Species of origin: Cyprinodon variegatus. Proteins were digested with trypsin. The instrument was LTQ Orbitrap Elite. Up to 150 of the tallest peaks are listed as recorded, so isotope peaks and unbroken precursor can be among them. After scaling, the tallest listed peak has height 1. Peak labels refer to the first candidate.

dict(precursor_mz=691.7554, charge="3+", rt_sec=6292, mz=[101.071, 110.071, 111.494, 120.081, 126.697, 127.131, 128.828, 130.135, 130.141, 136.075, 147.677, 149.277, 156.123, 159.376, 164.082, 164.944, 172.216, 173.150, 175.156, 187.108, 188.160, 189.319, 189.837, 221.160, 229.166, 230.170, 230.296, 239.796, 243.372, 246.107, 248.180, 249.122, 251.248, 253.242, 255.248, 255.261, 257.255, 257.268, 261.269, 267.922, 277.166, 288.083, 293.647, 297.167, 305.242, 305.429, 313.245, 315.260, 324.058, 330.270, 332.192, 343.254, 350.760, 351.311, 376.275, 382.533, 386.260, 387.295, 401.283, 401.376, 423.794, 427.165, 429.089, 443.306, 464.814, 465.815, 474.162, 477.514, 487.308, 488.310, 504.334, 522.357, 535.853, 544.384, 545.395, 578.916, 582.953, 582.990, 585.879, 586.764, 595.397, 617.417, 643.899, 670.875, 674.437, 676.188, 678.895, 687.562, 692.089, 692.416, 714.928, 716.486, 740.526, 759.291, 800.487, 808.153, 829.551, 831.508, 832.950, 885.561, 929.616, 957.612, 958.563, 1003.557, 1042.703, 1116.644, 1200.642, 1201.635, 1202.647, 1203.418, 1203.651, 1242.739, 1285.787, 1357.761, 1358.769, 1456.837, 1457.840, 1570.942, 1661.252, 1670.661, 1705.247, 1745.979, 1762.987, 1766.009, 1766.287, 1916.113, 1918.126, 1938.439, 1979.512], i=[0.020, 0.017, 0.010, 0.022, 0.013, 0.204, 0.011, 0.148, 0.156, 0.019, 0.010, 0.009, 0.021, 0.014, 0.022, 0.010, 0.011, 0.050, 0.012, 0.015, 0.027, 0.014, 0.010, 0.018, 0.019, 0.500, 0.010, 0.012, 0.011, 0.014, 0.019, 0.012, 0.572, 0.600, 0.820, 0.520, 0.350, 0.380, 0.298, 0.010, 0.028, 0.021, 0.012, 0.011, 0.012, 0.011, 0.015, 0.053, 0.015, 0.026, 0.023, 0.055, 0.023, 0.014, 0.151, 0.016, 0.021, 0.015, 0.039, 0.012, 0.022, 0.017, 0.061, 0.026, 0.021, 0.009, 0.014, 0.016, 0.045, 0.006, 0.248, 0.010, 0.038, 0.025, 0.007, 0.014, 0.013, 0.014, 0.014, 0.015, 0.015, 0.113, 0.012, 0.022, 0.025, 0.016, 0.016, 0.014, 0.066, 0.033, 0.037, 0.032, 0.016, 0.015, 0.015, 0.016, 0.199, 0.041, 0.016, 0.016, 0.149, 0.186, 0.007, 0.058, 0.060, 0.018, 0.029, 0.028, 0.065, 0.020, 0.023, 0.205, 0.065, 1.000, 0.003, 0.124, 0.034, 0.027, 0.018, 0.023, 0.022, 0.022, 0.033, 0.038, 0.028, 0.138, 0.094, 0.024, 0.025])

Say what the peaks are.
- 376.275: y1
- 504.334: y2
- 617.417: y3
- 716.486: y4
- 831.508: y5
- 1003.557: y7
- 1116.644: y8
- 343.254: b1
- 350.760: b2++
- 829.551: b3
- 957.612: b4
- 535.853: b5++
- 1242.739: b7
- 1357.761: b8
- 1456.837: b9
- 487.308: y2-NH3
- 670.875: b8-NH3++
- 315.260: a1
- 929.616: a4
- 288.083: internal GDD
- 101.071: Q immonium
- 230.170: intact tag
- 127.131: reporter ion
- 130.135: reporter ion
- 130.141: reporter ion
- 488.310: y2-NH3 iso1
- 1358.769: b8 iso1
- 1457.840: b9 iso1

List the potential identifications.
(+229.16)-IK(+229.16)EQLGDDVIQK(+229.16) (99%)

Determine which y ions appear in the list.
y1, y2, y3, y4, y5, y7 and y8.

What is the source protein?
Phosphomannomutase (A0A3Q2DTR4), residues 55 to 66.

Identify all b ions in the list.
b1, b2, b3, b4, b5, b7, b8 and b9.